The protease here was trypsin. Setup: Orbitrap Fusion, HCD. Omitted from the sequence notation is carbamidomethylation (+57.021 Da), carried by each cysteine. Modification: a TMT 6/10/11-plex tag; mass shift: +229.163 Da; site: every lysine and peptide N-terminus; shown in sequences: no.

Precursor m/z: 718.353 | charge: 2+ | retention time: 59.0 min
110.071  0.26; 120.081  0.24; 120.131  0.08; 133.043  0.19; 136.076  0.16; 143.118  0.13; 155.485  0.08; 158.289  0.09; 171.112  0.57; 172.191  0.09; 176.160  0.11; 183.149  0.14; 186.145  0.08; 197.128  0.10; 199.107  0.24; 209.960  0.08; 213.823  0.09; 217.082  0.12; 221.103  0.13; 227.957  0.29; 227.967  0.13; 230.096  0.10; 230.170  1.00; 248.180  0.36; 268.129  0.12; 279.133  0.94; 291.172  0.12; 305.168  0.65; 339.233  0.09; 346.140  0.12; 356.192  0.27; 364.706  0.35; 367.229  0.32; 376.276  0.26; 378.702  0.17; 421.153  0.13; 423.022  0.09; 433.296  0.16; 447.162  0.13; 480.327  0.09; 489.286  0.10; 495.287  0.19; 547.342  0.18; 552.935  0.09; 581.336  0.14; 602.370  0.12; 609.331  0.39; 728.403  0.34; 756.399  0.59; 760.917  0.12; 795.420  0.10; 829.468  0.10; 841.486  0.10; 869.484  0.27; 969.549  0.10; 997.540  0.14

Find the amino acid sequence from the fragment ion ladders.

In neutral form, the 2+ precursor at m/z 718.353 has a mass of 1434.691 Da.

b ladder, starting at 1.007 for a proton, read from the N-terminus:
b1 367.229: +366.222 = H with the terminal +229.16
b2 495.287: +128.058 = Q
b3 609.331: +114.044 = N
b4 756.399: +147.068 = F
b5 869.484: +113.085 = L/I
b6 997.540: +128.056 = Q
Interval from the last b ion to the full peptide (MH+ less H2O): 420.15 = unidentified residues

That gives HQNFLQ[gap 420.15]; these steps do not settle the rest. L stands for leucine or isoleucine, which have the same mass.

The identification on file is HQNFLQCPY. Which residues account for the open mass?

- C[Carbamidomethyl]PY: calculated 420.147, observed 420.15
Its calculated mass is 1434.692 Da, and the precursor gives 1434.691.

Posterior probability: 99%
Annotated peaks: y2 (279.13), b1 (367.23), b2 (495.29), b3 (609.33), b4 (756.40), b4^2 (378.70), b5 (869.48), b6 (997.54), y3-H2O (421.15), a1 (339.23), a3 (581.34), a4 (728.40), a5 (841.49), a6 (969.55), immonium H (110.07), immonium F (120.08), immonium C(cam) (133.04), immonium Y (136.08), whole tag (230.17)